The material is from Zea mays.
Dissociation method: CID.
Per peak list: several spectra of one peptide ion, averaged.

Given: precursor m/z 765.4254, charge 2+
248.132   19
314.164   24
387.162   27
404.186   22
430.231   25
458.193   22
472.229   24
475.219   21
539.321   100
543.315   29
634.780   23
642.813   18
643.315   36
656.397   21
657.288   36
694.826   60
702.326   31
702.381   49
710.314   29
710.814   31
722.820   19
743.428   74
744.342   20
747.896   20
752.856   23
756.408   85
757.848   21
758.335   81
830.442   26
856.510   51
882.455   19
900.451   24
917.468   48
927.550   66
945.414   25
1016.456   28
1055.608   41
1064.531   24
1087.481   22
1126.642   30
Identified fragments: 430.23 y4 | 543.32 y5 | 656.40 y6 | 743.43 y7 | 856.51 y8 | 927.55 y9 | 1055.61 y10 | 1126.64 y11 | 404.19 b3 | 475.22 b4 | 387.16 b3-17 | 458.19 b4-17 | 657.29 b6-17 | 248.13 a2 | 756.41 prec-18(2+)
Peptide call: QFQAQAISIITGPR
Estimated confidence: 99%
Other possibilities: none close
Modified residues: none; Formula: C68H112N20O20; Cleavages seen: 8 of 13; Taxon: Zea mays; Residues whose order the peaks leave open: Q1-Q3, T11-R14